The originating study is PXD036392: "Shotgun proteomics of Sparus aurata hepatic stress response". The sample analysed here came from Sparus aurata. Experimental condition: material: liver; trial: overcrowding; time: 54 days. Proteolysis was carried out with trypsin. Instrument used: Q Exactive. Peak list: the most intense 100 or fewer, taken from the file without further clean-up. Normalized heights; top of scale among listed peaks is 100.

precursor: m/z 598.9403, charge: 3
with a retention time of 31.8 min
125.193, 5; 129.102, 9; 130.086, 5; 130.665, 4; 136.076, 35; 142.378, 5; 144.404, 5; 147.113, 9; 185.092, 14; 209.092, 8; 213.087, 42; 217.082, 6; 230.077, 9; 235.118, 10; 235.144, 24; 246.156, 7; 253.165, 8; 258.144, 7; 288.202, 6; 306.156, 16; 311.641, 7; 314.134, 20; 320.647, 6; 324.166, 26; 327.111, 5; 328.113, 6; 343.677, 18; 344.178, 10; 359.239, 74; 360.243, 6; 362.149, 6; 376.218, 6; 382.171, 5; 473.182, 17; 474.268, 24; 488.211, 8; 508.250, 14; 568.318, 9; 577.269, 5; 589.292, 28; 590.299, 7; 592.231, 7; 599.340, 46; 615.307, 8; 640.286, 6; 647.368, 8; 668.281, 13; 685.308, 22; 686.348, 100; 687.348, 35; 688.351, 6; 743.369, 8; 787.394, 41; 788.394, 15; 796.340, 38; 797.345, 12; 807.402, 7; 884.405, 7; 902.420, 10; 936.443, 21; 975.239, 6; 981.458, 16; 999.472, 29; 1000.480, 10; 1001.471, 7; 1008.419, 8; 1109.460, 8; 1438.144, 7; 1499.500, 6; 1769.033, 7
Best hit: VSHPSC(cam)QPDTPDDLRA, 0.99
Modifications: carbamidomethylation on C6; Bonds covered: 11 of 15; Source protein: Maleylacetoacetate isomerase (GSTZ1, A0A671U9Y0); Protein positions: 202-217; Neutral mass: 1793.799 Da; Residues the ladder does not order: V1-H3, P4-S5, R15-A16
Marked peaks: y2 246.156 | y3 359.239 | y4 474.268 | y5 589.292 | y6 686.348 | y6++ 343.677 | y7 787.394 | y8 902.420 | y9 999.472 | b3 324.166 | b5 508.250 | b6 668.281 | b7 796.340 | b9 1008.419 | b10 1109.460 | y8-H2O 884.405 | y9-H2O 981.458 | b3-H2O 306.156 | a6 640.286 | int. PS 185.092 | int. PD 213.087 | int. DT 217.082 | int. HP 235.118 | int. PDT 314.134 | int. PDD 328.113 | int. PSC(cam)Q 473.182 | y6++ 13C 344.178 | y3 13C 360.243 | y5 13C 590.299 | y6 13C 687.348 | y6 13C2 688.351 | y7 13C 788.394 | b7 13C 797.345 | y9 13C 1000.480